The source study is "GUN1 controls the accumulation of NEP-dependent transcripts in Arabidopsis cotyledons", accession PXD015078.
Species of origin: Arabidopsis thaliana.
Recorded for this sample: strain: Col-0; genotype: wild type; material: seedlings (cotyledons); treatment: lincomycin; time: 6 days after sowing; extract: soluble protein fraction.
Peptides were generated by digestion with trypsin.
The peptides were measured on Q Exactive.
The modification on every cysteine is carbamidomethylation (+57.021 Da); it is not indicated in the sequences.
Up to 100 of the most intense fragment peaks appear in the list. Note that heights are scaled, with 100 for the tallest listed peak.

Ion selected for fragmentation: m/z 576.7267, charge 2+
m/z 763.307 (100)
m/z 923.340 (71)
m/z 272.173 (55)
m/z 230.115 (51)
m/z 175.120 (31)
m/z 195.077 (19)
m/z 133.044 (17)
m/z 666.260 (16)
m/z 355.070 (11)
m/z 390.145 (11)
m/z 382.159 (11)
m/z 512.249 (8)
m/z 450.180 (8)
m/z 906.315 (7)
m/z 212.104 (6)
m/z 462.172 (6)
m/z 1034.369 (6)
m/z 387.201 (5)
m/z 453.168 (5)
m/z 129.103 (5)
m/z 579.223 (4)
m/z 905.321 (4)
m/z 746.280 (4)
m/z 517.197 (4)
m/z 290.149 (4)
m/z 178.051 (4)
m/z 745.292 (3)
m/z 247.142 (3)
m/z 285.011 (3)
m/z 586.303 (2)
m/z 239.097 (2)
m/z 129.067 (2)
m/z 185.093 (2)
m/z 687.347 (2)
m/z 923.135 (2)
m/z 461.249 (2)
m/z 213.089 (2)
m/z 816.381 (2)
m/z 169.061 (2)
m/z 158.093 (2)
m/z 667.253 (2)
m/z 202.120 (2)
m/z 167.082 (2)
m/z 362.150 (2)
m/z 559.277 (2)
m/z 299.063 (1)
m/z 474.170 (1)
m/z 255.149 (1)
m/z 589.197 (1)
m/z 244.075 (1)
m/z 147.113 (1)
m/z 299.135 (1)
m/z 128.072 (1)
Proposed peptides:
1. TQCPSECDR, 0.99
PTMs: only the fixed ones; Explained intensity: 73%; Cleavages seen: 7 of 8; From protein: Gibberellin-regulated protein 4 (GASA4, P46690); Species: Arabidopsis thaliana; Observed mass: 1151.439 Da; Stretches of unproven order: T1-Q2
Annotation: 133.044 [imm(C(cam))]; 158.093 [y1-NH3]; 167.082 [internal-PS-H2O]; 175.120 [y1]; 185.093 [internal-PS]; 202.120 [a2]; 212.104 [b2-H2O]; 213.089 [b2-NH3]; 230.115 [b2]; 290.149 [y2]; 362.150 [a3]; 382.159 [y6++]; 390.145 [b3]; 450.180 [y3]; 453.168 [y7-H2O++]; 462.172 [y7++]; 474.170 [internal-CPSE]; 517.197 [y8-H2O++]; 579.223 [y4]; 589.197 [internal-PSECD]; 666.260 [y5]; 745.292 [y6-H2O]; 746.280 [y6-NH3]; 763.307 [y6]; 905.321 [y7-H2O]; 906.315 [y7-NH3]; 923.340 [y7]; 1034.369 [y8-NH3]